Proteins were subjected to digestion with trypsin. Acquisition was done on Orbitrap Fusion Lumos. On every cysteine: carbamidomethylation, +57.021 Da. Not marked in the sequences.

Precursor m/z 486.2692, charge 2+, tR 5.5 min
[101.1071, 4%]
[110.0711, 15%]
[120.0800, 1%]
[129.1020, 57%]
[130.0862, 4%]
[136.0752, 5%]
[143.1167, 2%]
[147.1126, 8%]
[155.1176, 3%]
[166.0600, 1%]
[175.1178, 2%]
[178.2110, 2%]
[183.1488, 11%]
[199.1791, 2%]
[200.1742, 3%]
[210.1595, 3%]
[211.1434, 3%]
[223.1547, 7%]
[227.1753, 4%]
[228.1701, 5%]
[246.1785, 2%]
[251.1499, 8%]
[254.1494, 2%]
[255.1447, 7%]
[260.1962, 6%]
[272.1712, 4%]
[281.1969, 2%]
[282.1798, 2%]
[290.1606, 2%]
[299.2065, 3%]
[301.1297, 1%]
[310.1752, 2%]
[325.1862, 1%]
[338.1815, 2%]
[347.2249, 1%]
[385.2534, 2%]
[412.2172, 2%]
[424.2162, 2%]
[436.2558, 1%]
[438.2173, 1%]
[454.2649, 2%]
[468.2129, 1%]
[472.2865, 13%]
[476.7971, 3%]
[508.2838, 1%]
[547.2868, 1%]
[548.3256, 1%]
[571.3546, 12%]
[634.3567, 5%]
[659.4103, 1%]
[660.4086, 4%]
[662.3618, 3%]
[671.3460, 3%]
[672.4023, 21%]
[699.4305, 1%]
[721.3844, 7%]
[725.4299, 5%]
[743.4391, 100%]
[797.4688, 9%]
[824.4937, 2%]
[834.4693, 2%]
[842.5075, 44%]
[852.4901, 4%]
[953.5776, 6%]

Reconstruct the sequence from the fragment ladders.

Precursor record: m/z 486.2692 | charge 2+ | neutral mass 970.524 Da.

Take water plus a proton (19.018) as the start and read the y series from the C-terminus:
y1 147.1126: +128.0948 = K
y2 310.1752: +163.0626 = Y
y3 424.2162: +114.0410 = N
y5 634.3567: +210.1405 = a gap (could be L/I + P, in either order)
y6 721.3844: +87.0277 = S
y7 834.4693: +113.0849 = L/I
Delta (MH+ - last y): 137.06 = H

Reading from the N-terminal end, the b series starts at a proton (1.007):
b2 251.1499: +250.1426 = a gap (could be H + L/I, in either order)
b3 338.1815: +87.0316 = S
b? 662.3618: +324.1803 = a gap, left open
End of the b ladder to MH+ - H2O: 291.16 = a gap (could be K + Y, in either order)

These singly charged ions give only part of the sequence: HLS[gap 210.1405]NYK. Mass does not tell L from I, so L stands for either.

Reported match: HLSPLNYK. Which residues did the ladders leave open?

210.1405 = PL (calculated 210.137)
Whole peptide: calculated 970.524 Da, measured 970.524.

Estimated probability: 99%
Annotated peaks: 129.1020 -> y(1)-H2O; 110.0711 -> Imm-H; 147.1126 -> y(1); 251.1499 -> b(2); 223.1547 -> a(2); 721.3844 -> y(6); 634.3567 -> y(5); 136.0752 -> Imm-Y; 101.1071 -> Imm-K; 130.0862 -> y(1)-NH3; 662.3618 -> b(6); 834.4693 -> y(7); 424.2162 -> y(3); 310.1752 -> y(2); 338.1815 -> b(3)